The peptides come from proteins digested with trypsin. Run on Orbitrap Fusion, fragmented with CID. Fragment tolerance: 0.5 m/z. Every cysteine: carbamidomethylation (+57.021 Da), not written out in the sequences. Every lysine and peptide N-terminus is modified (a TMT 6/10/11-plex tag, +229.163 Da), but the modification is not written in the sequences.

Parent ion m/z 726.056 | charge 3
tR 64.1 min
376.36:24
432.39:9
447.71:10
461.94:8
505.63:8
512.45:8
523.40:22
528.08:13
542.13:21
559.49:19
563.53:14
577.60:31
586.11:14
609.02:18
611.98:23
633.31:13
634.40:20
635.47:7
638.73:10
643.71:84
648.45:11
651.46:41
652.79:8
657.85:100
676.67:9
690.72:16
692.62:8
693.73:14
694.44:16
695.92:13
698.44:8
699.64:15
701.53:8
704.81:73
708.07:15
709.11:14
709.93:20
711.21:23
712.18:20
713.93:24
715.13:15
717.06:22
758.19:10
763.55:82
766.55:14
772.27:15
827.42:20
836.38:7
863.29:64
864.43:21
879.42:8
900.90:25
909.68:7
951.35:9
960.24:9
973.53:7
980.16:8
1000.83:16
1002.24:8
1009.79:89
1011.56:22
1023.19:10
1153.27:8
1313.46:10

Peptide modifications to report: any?
No modifications to list.

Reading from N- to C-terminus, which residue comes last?
Lysine, K.

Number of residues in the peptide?
Its length is 12 residues.

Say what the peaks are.
376.36 -> y1; 523.40 -> y2; 651.46 -> y3; 766.55 -> y4; 863.29 -> y5; 432.39 -> y5++; 512.45 -> y6++; 461.94 -> b4++; 542.13 -> b5++; 577.60 -> b6++; 763.55 -> b9++; 827.42 -> b10++; 900.90 -> b11++; 634.40 -> y3-NH3; 648.45 -> b7-H2O++; 635.47 -> y3-NH3 13C; 864.43 -> y5 13C

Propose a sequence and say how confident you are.
SKFTCACPDQFK
Assignment confidence: high, 99%